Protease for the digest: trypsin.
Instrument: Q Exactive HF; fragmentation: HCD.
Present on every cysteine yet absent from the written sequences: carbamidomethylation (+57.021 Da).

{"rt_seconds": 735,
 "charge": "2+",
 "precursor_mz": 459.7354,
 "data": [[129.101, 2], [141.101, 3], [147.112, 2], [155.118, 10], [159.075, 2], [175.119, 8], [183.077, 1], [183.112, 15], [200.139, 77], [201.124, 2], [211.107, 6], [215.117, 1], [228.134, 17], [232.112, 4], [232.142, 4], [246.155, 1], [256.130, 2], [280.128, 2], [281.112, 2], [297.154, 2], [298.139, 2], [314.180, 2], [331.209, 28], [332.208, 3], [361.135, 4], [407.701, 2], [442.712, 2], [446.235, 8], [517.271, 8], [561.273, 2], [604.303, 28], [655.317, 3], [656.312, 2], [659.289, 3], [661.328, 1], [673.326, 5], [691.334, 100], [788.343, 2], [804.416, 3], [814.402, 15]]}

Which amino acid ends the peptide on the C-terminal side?
Arginine, written R.

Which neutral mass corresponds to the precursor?
917.456 Da. Working: subtract the proton mass 1.00728 from the m/z, then multiply by 2.

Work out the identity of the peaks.
175.119 -> y1 +R, 232.142 -> y2 +G, 331.209 -> y3 +V, 446.235 -> y4 +D, 517.271 -> y5 +A, 604.303 -> y6 +S, 691.334 -> y7 +S, 804.416 -> y8 +L, 228.134 -> b2 +NL, 215.117 -> y2-NH3, 314.180 -> y3-NH3, 673.326 -> y7-H2O, 211.107 -> b2-NH3, 297.154 -> b3-H2O, 298.139 -> b3-NH3, 200.139 -> a2, 159.075 -> internal SA, 183.112 -> internal LS-H2O, 201.124 -> internal LS, 361.135 -> internal SSAD

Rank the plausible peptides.
NLSSADVGR (confidence 0.99)